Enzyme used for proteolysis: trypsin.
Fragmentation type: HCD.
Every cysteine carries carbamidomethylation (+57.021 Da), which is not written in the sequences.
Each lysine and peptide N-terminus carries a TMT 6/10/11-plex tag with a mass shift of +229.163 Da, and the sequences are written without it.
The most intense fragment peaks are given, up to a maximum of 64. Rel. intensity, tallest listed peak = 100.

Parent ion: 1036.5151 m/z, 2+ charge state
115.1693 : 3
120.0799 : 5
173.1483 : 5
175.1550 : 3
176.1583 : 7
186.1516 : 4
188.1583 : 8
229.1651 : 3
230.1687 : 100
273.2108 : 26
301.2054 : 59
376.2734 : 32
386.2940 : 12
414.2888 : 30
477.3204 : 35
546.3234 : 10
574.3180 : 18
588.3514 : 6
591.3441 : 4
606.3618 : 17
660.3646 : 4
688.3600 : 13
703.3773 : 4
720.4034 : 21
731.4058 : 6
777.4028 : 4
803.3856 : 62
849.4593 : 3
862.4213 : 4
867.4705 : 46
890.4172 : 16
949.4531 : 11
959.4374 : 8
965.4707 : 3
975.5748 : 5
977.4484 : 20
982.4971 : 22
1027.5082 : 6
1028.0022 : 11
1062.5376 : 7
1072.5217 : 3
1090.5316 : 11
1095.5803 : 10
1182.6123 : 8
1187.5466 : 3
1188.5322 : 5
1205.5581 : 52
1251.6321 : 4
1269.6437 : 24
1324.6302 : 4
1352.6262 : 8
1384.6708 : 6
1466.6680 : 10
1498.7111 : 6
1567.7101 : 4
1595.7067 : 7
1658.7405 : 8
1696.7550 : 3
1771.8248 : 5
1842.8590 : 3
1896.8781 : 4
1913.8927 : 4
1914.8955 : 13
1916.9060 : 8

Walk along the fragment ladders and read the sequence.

In neutral form, the 2+ precursor at m/z 1036.5151 has a mass of 2071.016 Da.

y series read C-terminus first; origin at water plus a proton (19.018):
y1 376.2734: +357.2556 = K(+229.16)
y2 477.3204: +101.0470 = T
y3 606.3618: +129.0414 = E
y4 720.4034: +114.0416 = N
y5 867.4705: +147.0671 = F
y6 982.4971: +115.0266 = D
y7 1095.5803: +113.0832 = L/I
y8 1182.6123: +87.0320 = S
y9 1269.6437: +87.0314 = S
y10 1384.6708: +115.0271 = D
y11 1498.7111: +114.0403 = N
y12 1658.7405: +160.0294 = C(+57.02)
y13 1771.8248: +113.0843 = L/I
Remaining mass between the last y ion and MH+: 300.20 = A with the terminal +229.16

We read the b series from the N-terminus, starting from a proton (1.007):
b1 301.2054: +300.1981 = A with the terminal +229.16
b2 414.2888: +113.0834 = L/I
b3 574.3180: +160.0292 = C(+57.02)
b4 688.3600: +114.0420 = N
b5 803.3856: +115.0256 = D
b6 890.4172: +87.0316 = S
b7 977.4484: +87.0312 = S
b8 1090.5316: +113.0832 = L/I
b9 1205.5581: +115.0265 = D
b10 1352.6262: +147.0681 = F
b11 1466.6680: +114.0418 = N
b12 1595.7067: +129.0387 = E
b13 1696.7550: +101.0483 = T
Gap between the last b ion and the whole peptide (MH+, less water): 357.26 = K(+229.16)

matched_peptide = ALCNDSSLDFNETK; calculated_mass = 2071.030 Da. These steps cannot tell L from I.

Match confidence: almost certain, 99%
Ions assigned: 120.0799 = immonium F, 230.1687 = tag ion, 273.2108 = a1, 301.2054 = b1, 376.2734 = y1, 386.2940 = a2, 414.2888 = b2, 477.3204 = y2, 546.3234 = a3, 574.3180 = b3, 588.3514 = y3-H2O, 606.3618 = y3, 660.3646 = a4, 688.3600 = b4, 703.3773 = y4-NH3, 720.4034 = y4, 803.3856 = b5, 849.4593 = y5-H2O, 862.4213 = a6, 867.4705 = y5, 890.4172 = b6, 949.4531 = a7, 959.4374 = b7-H2O, 965.4707 = y6-NH3, 977.4484 = b7, 982.4971 = y6, 1027.5082 = parent-H2O++, 1028.0022 = parent-NH3++, 1062.5376 = a8, 1072.5217 = b8-H2O, 1090.5316 = b8, 1095.5803 = y7, 1182.6123 = y8, 1187.5466 = b9-H2O, 1188.5322 = b9-NH3, 1205.5581 = b9, 1251.6321 = y9-H2O, 1269.6437 = y9, 1324.6302 = a10, 1352.6262 = b10, 1384.6708 = y10, 1466.6680 = b11, 1498.7111 = y11, 1567.7101 = a12, 1595.7067 = b12, 1658.7405 = y12, 1696.7550 = b13, 1771.8248 = y13